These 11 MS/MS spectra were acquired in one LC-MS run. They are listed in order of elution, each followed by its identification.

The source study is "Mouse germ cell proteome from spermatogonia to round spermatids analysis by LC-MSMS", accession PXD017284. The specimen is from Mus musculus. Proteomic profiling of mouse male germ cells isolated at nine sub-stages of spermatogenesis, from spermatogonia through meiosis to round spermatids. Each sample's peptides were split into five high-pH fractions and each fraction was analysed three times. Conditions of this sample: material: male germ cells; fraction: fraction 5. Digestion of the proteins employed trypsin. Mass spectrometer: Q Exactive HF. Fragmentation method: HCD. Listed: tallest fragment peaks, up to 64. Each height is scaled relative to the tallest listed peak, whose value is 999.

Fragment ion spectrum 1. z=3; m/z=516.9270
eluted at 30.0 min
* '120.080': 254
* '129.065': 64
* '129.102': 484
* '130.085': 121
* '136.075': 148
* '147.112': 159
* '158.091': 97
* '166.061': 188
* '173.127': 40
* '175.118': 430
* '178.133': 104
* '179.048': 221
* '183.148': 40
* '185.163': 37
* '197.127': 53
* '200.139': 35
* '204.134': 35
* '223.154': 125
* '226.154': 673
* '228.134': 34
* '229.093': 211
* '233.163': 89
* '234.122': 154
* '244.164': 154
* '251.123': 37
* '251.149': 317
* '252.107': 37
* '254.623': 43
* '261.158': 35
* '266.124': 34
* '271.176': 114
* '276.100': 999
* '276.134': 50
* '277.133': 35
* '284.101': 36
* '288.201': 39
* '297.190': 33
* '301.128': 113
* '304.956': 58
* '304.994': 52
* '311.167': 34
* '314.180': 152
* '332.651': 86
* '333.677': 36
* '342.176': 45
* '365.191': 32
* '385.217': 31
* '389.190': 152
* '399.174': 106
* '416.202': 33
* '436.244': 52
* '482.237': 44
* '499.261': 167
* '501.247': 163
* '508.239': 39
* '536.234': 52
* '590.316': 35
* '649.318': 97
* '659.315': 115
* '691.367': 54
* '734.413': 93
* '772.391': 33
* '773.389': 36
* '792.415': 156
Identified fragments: y(1) +C[Carbamidomethyl] (179.048) | y(2) +P (276.100) | y(4) +PK (501.247) | y(4)^2 (251.123) | y(6) +SA (659.315) | y(7) +L (772.391) | b(2) +LH (251.149) | b(3) +N (365.191) | b(5) +FH (649.318) | b(6)^2 +Q (389.190) | a(2) (223.154) | APK internal (297.190) | HNF internal (399.174) | HNFH internal (536.234) | imm F (120.080)
Peptide: LHNFHQLSAPKPC[Carbamidomethyl], 99%
Elemental formula: C69H105N21O18S
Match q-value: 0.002
From protein: Protein arginine N-methyltransferase 5 (Prmt5, Q8CIG8)
Location: 506-518
Stretches of unproven order: L1-H2, F4-H5, S8-A9, P10-K11

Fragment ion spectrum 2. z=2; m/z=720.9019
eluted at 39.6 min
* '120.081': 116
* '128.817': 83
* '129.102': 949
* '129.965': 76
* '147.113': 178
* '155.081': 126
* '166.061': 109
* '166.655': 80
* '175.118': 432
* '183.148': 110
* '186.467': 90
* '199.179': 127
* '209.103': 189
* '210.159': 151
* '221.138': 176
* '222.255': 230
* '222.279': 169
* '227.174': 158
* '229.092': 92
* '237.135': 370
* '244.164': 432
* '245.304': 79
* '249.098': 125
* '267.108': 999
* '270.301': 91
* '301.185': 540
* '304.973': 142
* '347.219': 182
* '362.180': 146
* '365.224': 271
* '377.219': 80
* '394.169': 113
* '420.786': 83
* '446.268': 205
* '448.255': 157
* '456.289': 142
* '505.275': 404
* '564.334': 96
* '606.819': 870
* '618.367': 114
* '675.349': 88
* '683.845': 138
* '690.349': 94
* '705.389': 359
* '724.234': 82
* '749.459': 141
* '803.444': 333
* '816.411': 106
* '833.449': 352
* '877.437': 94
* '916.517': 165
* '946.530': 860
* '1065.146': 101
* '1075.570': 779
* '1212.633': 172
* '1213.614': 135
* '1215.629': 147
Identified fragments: y(1) +K (147.113) | y(2) +P (244.164) | y(3) +G (301.185) | y(4) +F (448.255) | y(5) +G (505.275) | y(6) +L (618.367) | y(7) +S (705.389) | y(8) +Q (833.449) | y(9) +L (946.530) | y(10) +E (1075.570) | y(11) +H (1212.633) | y(11)^2 (606.819) | b(3) +KVH (365.224) | y(1)-H2O (129.102) | y(8)-NH3 (816.411) | b(2)-H2O (210.159) | b(3)-H2O (347.219) | GP internal (155.081) | VH internal (237.135) | HE-H2O internal (249.098) | HE internal (267.108) | imm F (120.081)
Peptide: KVHELQSLGFGPK with an M+1 precursor, 99%
Elemental formula: C66H106N18O18
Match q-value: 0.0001
Stretches of unproven order: K1-V2

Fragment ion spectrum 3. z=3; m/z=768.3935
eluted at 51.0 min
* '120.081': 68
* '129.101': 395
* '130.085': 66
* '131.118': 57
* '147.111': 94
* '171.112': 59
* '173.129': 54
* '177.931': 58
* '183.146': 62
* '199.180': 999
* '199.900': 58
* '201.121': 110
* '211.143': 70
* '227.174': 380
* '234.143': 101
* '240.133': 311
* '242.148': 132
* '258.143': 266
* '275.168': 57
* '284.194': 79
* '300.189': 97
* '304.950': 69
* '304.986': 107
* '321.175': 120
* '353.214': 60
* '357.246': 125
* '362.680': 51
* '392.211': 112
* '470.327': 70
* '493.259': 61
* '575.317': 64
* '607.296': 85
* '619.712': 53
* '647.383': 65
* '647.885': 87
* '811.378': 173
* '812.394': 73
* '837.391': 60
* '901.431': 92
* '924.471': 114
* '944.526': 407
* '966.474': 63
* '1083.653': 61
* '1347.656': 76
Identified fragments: y(1) +K (147.111) | y(2) +S (234.143) | y(3) +S (321.175) | y(4) +A (392.211) | y(5) +T (493.259) | y(6) +N (607.296) | y(9) +LGF (924.471) | y(13) (1347.656) | y(19)^2 (966.474) | b(2) +IL (227.174) | b(3) +G (284.194) | y(1)-H2O (129.101) | y(1)-NH3 (130.085) | y(17)-NH3^2 (837.391) | b(4)-H2O (353.214) | a(2) (199.180) | LG internal (171.112) | SL-CO internal (173.129) | SL internal (201.121) | LGS-H2O internal (240.133) | LQ internal (242.148) | LGS internal (258.143) | imm F (120.081)
Peptide: ILGSLQQGSATGHQLGFNTASSK with an M+1 precursor, 99%
Elemental formula: C98H160N30O34
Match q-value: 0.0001
From protein: Patatin-like phospholipase domain-containing protein 7 (Pnpla7, A2AJ88)
Location: 719-741
Stretches of unproven order: L5-A10, T11-Q14, L15-F17

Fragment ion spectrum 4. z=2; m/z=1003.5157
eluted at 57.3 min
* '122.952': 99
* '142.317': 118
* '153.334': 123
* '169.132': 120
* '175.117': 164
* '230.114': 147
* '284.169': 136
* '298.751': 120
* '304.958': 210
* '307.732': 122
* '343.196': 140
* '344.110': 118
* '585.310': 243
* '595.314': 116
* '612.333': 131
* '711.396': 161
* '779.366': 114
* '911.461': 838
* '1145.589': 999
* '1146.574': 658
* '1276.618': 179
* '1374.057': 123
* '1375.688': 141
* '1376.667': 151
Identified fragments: y(2) +HK (284.169) | y(5) +PFG (585.310) | y(9) (911.461) | y(11) +PH (1145.589) | y(12) +M (1276.618) | y(13) +V (1375.688) | b(2) +QT (230.114) | b(3) +L (343.196) | b(6)-H2O (612.333) | b(7)-H2O (711.396)
Peptide: QTLSSIVMPHPASAPFGHK with an M+1 precursor, 90%
Elemental formula: C90H141N25O25S
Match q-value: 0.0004
From protein: Mediator of RNA polymerase II transcription subunit 17 (Med17, Q8VCD5)
Location: 383-401
Stretches of unproven order: Q1-T2, S4-I6, P9-H10, P11-A14, P15-G17, H18-K19

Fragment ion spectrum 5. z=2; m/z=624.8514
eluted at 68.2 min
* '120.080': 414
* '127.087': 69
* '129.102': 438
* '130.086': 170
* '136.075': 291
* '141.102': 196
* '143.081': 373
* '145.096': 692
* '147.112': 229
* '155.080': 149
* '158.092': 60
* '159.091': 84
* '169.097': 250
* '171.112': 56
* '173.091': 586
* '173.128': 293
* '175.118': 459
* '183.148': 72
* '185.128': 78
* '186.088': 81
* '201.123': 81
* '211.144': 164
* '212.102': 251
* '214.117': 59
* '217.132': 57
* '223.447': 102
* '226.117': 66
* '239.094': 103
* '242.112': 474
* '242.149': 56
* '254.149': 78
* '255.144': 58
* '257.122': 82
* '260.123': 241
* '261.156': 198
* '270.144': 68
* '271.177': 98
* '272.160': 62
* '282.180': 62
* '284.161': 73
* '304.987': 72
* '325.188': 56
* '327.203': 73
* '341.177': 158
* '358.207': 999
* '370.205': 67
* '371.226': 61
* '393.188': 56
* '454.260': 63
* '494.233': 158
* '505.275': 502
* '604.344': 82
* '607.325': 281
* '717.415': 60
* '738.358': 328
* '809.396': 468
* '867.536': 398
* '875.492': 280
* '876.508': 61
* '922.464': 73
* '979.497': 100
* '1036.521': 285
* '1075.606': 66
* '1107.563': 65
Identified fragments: y(1) +K (147.112) | y(2) +N (261.156) | y(3) +P (358.207) | y(4) +F (505.275) | y(5) +V (604.344) | y(8) +SAL (875.492) | y(10) +SL (1075.606) | b(2) +TA (173.091) | b(3) +S (260.123) | y(1)-H2O (129.102) | y(1)-NH3 (130.086) | y(3)-NH3 (341.177) | b(2)-H2O (155.080) | b(3)-H2O (242.112) | a(2) (145.096) | SL-CO internal (173.128) | AL internal (185.128) | SL internal (201.123) | PN internal (212.102) | ASL-H2O internal (254.149) | ASL internal (272.160) | SALV internal (371.226) | imm F (120.080)
Peptide: TASLSALVFPNK with an M+1 precursor, 99%
Elemental formula: C57H94N14O17
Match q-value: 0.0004
From protein: HORMA domain-containing protein 1 (Hormad1, Q9D5T7)
Location: 9-20
Stretches of unproven order: T1-A2, S5-L7

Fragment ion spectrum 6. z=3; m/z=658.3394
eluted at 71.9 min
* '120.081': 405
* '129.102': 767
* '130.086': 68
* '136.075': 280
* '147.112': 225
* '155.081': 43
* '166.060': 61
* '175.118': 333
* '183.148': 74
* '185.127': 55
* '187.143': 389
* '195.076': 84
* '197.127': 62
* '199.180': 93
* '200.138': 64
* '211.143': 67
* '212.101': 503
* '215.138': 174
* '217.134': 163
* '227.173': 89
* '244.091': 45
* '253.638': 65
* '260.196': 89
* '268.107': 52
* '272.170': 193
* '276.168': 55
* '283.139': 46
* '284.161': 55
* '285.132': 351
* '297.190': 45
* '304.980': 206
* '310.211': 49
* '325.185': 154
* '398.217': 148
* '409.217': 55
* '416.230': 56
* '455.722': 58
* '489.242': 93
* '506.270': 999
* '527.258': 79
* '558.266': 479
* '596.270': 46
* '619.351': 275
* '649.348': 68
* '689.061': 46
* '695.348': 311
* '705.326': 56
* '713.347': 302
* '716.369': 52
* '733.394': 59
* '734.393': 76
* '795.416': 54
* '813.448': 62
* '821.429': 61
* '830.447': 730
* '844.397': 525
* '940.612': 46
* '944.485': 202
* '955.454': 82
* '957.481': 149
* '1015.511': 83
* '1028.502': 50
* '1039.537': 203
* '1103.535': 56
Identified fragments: y(1) +R (175.118) | y(3) +AY (409.217) | y(4) +P (506.270) | y(4)^2 (253.638) | y(5) +I (619.351) | y(6) +N (733.394) | y(7) +P (830.447) | y(8) +N (944.485) | b(2) +FH (285.132) | b(3) +L (398.217) | b(4) +E (527.258) | b(7) +SVM (844.397) | b(8) +I (957.481) | y(4)-NH3 (489.242) | y(6)-NH3 (716.369) | b(6)-H2O (695.348) | IP-CO internal (183.148) | IA internal (185.127) | IP internal (211.143) | NP internal (212.101) | ANP internal (283.139) | PNI internal (325.185) | imm F (120.081) | imm Y (136.075) | y(6) M+1 (734.393)
Peptide: FHLESVMIANPNIPAYR with an M+1 precursor, 99%
Elemental formula: C90H138N24O24S
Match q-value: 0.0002
From protein: 2-(3-amino-3-carboxypropyl)histidine synthase subunit 1 (Dph1, Q5NCQ5)
Location: 234-250
Stretches of unproven order: F1-H2, S5-M7, A15-Y16

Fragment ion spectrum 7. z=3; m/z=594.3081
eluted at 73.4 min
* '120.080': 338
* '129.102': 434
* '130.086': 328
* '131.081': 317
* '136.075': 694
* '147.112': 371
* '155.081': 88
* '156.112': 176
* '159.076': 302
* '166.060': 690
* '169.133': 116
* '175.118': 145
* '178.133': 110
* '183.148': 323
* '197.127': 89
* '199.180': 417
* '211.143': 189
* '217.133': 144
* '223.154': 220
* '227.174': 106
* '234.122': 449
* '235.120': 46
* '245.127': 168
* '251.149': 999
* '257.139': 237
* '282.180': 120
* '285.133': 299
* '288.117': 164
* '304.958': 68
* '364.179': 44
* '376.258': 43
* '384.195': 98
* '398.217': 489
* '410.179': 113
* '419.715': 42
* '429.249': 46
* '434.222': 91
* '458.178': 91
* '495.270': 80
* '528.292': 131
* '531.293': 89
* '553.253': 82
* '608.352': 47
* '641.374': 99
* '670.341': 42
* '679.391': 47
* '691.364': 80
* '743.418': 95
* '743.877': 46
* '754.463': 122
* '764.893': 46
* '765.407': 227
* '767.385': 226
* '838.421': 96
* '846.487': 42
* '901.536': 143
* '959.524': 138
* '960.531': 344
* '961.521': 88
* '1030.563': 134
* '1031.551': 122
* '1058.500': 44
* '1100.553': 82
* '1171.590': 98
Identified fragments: y(1) +K (147.112) | y(4) +SAE[Cation:Al] (458.178) | y(7) +PVI (767.385) | y(7)^2 (384.195) | y(8) +A (838.421) | y(8)^2 (419.715) | b(2) +IH (251.149) | b(3) +F (398.217) | b(4) +P (495.270) | b(5) +L (608.352) | b(6) +A (679.391) | y(1)-H2O (129.102) | y(1)-NH3 (130.086) | y(5)-H2O (553.253) | a(2) (223.154) | PLA internal (282.180) | FPLA internal (429.249) | imm F (120.080) | imm Y (136.075)
Peptide: IHFPLATYAPVISAEK + an aluminium ion in place of three protons (+23.958 Da) (site open), 90%

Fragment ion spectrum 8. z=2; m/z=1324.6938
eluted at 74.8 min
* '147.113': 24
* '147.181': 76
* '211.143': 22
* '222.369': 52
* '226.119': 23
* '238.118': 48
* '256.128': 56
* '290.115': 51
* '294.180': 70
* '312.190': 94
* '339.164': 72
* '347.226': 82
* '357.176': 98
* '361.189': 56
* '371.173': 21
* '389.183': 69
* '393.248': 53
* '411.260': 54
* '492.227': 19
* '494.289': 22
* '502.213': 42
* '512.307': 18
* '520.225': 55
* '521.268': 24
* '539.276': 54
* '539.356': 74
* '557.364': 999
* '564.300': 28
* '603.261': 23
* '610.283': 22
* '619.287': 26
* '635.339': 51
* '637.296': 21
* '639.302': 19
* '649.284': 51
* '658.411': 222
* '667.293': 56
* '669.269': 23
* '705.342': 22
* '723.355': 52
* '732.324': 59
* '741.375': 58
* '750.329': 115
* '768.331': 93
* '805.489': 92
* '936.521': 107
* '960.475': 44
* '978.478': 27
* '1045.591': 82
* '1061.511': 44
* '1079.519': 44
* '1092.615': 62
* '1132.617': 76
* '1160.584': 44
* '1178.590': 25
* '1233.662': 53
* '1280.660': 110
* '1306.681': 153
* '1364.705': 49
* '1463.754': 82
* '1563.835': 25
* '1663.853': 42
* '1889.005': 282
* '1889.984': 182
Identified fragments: y(1) +K (147.113) | y(5) (564.300) | y(6) +A (635.339) | y(10) (1045.591) | y(11) +S (1132.617) | y(12) +T (1233.662) | y(13) +M (1364.705) | y(14) +V (1463.754) | y(18) (1889.005) | b(8)-H2O (741.375)
Peptide: TTPSATSLPQTVVMTSPVTLASQTTK with an M+1 precursor, 90%
Elemental formula: C113H195N29O41S
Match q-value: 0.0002
From protein: Cyclic AMP-dependent transcription factor ATF-1 (Atf1, P81269)
Location: 181-206
Stretches of unproven order: T1-L8, P9-V12, P17-L20, S22-T25

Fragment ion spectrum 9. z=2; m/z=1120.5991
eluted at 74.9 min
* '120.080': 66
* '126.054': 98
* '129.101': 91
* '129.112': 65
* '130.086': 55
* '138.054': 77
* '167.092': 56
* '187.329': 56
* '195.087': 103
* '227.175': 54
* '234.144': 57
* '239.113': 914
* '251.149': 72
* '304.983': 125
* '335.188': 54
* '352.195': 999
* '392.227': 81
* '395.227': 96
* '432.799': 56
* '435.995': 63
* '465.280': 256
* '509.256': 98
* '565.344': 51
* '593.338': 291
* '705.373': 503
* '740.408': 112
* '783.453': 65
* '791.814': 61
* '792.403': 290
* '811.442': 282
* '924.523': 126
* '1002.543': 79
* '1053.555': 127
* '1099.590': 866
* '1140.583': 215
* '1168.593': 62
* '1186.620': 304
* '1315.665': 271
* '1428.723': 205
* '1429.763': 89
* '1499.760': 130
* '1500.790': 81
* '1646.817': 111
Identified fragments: y(2) +SK (234.144) | y(3) +T (335.188) | y(5) +SS (509.256) | y(7) +PV (705.373) | y(8) +S (792.403) | y(10) +PI (1002.543) | y(11) +P (1099.590) | y(12) +S (1186.620) | y(13) +E (1315.665) | b(2) +TH (239.113) | b(3) +L (352.195) | b(4) +L (465.280) | b(5) +Q (593.338) | b(6) +F (740.408) | b(7) +A (811.442) | b(8) +L (924.523) | b(9) +E (1053.555) | b(10) +S (1140.583) | y(1)-H2O (129.101) | y(1)-NH3 (130.086) | b(13)-H2O (1429.763) | a(5) (565.344) | LL internal (227.175) | HL internal (251.149) | SPPI internal (395.227) | imm F (120.080)
Peptide: THLLQFALESPPISPVSSTSK with an M+1 precursor, 99%
Elemental formula: C101H163N25O32
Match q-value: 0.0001
From protein: E3 ubiquitin-protein ligase RAD18 (Rad18, Q9QXK2)
Location: 90-110
Stretches of unproven order: T1-H2, P12-I13, P15-V16, S20-K21

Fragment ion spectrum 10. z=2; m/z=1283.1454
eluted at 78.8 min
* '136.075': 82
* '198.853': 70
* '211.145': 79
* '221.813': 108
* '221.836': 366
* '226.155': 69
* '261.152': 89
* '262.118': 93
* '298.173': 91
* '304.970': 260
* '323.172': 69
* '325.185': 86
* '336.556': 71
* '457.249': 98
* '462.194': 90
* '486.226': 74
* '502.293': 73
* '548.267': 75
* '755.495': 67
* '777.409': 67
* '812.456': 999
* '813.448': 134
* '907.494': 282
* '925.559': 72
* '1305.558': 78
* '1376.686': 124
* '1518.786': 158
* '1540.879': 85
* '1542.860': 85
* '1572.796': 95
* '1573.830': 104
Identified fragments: y(2) +NK (261.152) | y(4) +LQ (502.293) | y(8) (812.456) | y(13) (1376.686) | y(15) +PV (1572.796) | SPL internal (298.173) | GIPG internal (325.185) | imm Y (136.075)
Peptide: NSSGVSPLYSPVSFC[Carbamidomethyl]GIPGGVLQNK with an M+1 precursor, 90%
Elemental formula: C113H178N30O36S
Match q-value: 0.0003
From protein: WD repeat-containing protein 11 (Wdr11, Q8K1X1)
Location: 396-420
Stretches of unproven order: N1-S10, P11-V12, S13-I17, P18-V21, L22-Q23, N24-K25

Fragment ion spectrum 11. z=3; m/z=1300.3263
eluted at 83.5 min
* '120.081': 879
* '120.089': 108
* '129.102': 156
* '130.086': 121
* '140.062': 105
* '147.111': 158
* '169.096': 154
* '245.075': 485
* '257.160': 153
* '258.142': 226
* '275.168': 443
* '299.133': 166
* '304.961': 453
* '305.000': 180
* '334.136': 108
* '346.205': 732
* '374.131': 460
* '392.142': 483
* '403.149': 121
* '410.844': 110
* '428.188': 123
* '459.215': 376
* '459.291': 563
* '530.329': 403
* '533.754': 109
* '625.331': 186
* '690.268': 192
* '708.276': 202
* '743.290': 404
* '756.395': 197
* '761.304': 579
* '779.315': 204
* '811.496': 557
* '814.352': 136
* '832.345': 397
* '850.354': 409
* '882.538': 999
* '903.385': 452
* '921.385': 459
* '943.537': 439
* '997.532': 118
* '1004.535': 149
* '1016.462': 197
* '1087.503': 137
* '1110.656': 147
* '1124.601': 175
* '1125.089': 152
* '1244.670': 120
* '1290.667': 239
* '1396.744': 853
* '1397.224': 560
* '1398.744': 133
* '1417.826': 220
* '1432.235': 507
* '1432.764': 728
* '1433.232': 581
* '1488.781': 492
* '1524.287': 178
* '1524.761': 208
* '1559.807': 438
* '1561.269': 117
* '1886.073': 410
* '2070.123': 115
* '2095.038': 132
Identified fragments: y(1) +K (147.111) | y(2) +Q (275.168) | y(3) +A (346.205) | y(4) +L (459.291) | y(5) +A (530.329) | y(8) +PAL (811.496) | y(9) +A (882.538) | y(11) +ID (1110.656) | y(14) +PPI (1417.826) | y(18) (1886.073) | y(18)^2 (943.537) | y(21)^2 +C[Carbamidomethyl]AM (1124.601) | y(28)^2 (1432.235) | y(29)^2 +L (1488.781) | y(30)^2 +A (1524.287) | y(31)^2 +A (1559.807) | b(2) +ED (245.075) | b(3) +F (392.142) | b(7) (708.276) | b(8) +A (779.315) | b(9) +A (850.354) | b(10) +A (921.385) | y(1)-H2O (129.102) | y(1)-NH3 (130.086) | y(2)-H2O (257.160) | y(2)-NH3 (258.142) | y(20)-H2O (2070.123) | b(3)-H2O (374.131) | b(7)-H2O (690.268) | b(8)-H2O (761.304) | b(9)-H2O (832.345) | b(10)-H2O (903.385) | b(11)-H2O (1016.462) | b(12)-H2O (1087.503) | AP internal (169.096) | DFA internal (334.136) | imm F (120.081)
Peptide: EDFASGTAAALAGGVTMVC[Carbamidomethyl]AMPNTRPPIIDAPALALAQK with an M+2 precursor, 99%
Elemental formula: C169H278N46O53S3
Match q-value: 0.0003
From protein: Multifunctional protein CAD (Cad, B2RQC6)
Location: 1483-1521
Stretches of unproven order: E1-D2, A4-T7, A12-V18, C19-M21, P22-R25, P26-I28, I29-D30, P32-L34